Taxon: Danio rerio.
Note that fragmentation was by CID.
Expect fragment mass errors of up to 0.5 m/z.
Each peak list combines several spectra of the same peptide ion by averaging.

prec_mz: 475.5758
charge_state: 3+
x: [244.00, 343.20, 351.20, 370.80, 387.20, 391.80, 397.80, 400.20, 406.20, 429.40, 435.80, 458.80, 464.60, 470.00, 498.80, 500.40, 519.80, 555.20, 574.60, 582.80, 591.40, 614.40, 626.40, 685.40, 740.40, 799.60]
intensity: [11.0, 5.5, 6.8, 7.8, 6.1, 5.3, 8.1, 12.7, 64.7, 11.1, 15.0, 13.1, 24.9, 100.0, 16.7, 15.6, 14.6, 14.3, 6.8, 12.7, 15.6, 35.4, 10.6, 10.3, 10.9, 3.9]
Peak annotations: 429.40 -> y4, 500.40 -> y5, 614.40 -> y6, 685.40 -> y7, 343.20 -> y7++, 799.60 -> y8, 400.20 -> y8++, 435.80 -> y9++, 519.80 -> y11++, 387.20 -> b3, 555.20 -> b5, 626.40 -> b6, 740.40 -> b7, 370.80 -> b7++, 406.20 -> b8++, 498.80 -> b10++, 591.40 -> b12++, 470.00 -> precursor-H2O+++
Ranked matches:
1. KEEPAANANANAPK (0.99)
Modifications: none
Formula: C59H97N19O22
Monoisotopic mass: 1423.7056 Da